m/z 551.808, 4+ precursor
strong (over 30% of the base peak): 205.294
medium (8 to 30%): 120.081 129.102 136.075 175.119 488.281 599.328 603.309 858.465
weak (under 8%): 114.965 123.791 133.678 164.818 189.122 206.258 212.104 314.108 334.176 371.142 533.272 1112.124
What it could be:
1. VKGYIFVEAPNKGVVDEAIR (0.90)
Intensity explained: 41%
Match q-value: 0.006
Protein match: Transcription elongation factor Spt5 (spt5, Q8TZK1)
Taxon: Pyrococcus furiosus
Order not shown by the fragments: V1-A9, P10-K12, G13-V15, E17-I19
Ions assigned: y1 +R (175.119); y4 +EAI (488.281); y5 +D (603.309); y8 +GVV (858.465); y11++ +PNK (599.328); int GYI (334.176); imm(F) (120.081); imm(Y) (136.075)

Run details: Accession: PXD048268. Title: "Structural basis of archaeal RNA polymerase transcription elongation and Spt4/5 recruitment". Organism: Pyrococcus furiosus. Recorded for this sample: material: His-tag affinity eluate from cell lysate; genotype: His-tagged rpoD (RNA polymerase subunit D); treatment: pulldown bait: His-tagged RNA polymerase; time: 12 hours growth; medium: half-strength SME with yeast extract, peptone, pyruvate; setting: 95 °C, anaerobic. Protease: trypsin. MS instrument: Q Exactive HF.